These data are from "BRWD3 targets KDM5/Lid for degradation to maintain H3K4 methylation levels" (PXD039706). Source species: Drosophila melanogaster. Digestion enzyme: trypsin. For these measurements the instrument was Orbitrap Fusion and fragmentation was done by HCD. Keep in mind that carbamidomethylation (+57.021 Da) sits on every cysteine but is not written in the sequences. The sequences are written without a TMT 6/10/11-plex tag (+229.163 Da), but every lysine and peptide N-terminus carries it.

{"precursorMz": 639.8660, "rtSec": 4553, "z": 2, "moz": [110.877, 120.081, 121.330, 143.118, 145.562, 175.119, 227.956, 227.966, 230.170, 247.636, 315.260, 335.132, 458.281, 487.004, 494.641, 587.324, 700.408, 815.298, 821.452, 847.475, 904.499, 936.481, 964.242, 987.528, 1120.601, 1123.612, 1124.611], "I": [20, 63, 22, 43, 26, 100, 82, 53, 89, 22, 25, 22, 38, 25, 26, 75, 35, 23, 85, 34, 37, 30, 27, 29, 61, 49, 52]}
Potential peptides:
1. IDEIFGTVR | firm
Modified residues: only the fixed ones
Monoisotopic mass: 1277.7182 Da
Precursor error: -0.6 ppm
Matched intensity: 54%
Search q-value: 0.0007
Taxon: Drosophila melanogaster
Neutral mass: 1277.717 Da
Matched peaks: [(120.081, "Imm-F"), (175.119, "y1"), (230.170, "cleaved tag"), (315.260, "a1"), (458.281, "b2"), (587.324, "b3"), (700.408, "b4"), (821.452, "y7"), (847.475, "b5"), (904.499, "b6"), (936.481, "y8"), (987.528, "b7-H2O")]